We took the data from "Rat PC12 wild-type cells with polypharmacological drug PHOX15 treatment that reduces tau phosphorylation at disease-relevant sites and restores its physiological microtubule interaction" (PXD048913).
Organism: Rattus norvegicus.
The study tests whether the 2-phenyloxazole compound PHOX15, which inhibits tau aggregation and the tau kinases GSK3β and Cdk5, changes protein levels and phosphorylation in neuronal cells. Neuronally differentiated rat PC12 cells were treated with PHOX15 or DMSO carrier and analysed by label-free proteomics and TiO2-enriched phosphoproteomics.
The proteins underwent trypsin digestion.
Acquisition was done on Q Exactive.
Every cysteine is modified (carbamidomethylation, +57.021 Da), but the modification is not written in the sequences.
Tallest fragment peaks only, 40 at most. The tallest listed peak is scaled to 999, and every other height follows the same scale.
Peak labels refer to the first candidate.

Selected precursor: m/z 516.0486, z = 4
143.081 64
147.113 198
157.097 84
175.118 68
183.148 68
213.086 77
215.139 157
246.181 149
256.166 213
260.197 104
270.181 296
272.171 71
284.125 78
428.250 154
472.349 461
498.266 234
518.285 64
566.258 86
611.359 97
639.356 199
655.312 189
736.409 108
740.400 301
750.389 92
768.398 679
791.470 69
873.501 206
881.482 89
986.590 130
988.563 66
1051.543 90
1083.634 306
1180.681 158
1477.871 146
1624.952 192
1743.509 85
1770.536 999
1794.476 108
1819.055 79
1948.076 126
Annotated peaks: 147.113 is y1 +K; 518.285 is y4 +ELE; 873.501 is y7 +NLK; 986.590 is y8 +L; 1083.634 is y9 +P; 1180.681 is y10 +P; 1819.055 is y17; 1948.076 is y18 +E; 768.398 is b8; 881.482 is b9 +L; 428.250 is y7-18(2+); 750.389 is b8-18; 215.139 is a2; 740.400 is a8
Best match: IEGRPGASLPPLNLKELEK
Probability: 98%
Mods: none
Precursor mass error: +1.1 ppm
Matched intensity: 38%
Bond coverage: 9 of 18
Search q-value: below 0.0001
Organism: Rattus norvegicus
Order not fixed by the main ion series: G3-S8, N13-K15, E16-E18